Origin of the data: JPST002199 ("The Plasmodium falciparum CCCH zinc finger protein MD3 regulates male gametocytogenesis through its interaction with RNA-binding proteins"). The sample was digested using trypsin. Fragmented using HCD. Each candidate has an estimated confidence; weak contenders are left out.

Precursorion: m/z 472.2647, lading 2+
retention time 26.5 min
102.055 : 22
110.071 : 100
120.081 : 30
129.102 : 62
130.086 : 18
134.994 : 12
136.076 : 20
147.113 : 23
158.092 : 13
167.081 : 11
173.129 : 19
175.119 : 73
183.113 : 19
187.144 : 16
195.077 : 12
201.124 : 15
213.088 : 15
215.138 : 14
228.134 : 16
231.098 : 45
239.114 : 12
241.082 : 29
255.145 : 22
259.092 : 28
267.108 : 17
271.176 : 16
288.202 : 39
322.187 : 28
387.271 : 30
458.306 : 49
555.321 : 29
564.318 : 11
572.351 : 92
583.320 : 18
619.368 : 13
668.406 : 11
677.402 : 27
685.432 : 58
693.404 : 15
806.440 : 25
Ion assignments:
572.35 y5
175.12 y1
685.43 y6
458.31 y4
231.10 a2
288.20 y2
387.27 y3
241.08 b2-18
555.32 y5-17
259.09 b2
102.06 a1
228.13 internal LN
271.18 y2-17
158.09 y1-17
668.41 y6-17
Likeliest peptide: EELNAVLR
Reliability: 0.99
Elemental formula: C40H70N12O14; Mass error: +1.5 ppm; Matched intensity: 49%; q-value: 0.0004; Residues whose order the peaks leave open: none